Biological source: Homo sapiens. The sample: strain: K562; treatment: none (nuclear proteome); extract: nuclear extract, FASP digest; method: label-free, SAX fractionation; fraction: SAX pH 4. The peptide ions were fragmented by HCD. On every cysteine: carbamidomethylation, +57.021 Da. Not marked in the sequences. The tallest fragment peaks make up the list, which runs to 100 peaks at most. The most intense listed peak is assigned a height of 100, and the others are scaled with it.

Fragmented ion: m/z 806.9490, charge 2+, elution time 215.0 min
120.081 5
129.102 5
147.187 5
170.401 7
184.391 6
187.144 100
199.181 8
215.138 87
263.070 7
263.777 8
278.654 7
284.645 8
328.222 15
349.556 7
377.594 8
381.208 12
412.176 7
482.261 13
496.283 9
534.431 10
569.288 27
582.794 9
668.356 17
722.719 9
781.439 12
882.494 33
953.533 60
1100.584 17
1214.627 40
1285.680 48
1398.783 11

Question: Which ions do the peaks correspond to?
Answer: 187.144 is a_2+, 215.138 is b_2+, 953.533 is y_9+, 1285.680 is y_12+, 1214.627 is y_11+, 882.494 is y_8+, 569.288 is y_5+, 668.356 is y_6+, 1100.584 is y_10+, 328.222 is b_3+, 482.261 is y_4+, 381.208 is y_3+, 781.439 is y_7+, 1398.783 is y_13+, 496.283 is b_5-NH3+, 120.081 is F immonium, 129.102 is y_1-H2O+

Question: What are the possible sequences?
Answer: TLLANFATLVSTYAK, probability 99%

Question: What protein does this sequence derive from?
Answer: General transcription and DNA repair factor IIH helicase subunit XPD (ERCC2, P18074), residues 398 to 412.

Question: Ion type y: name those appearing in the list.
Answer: y3, y4, y5, y6, y7, y8, y9, y10, y11, y12 and y13.

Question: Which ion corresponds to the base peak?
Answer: Identity of m/z 187.144: a_2+ - the first 2 residues (TL), charge 1+, minus CO.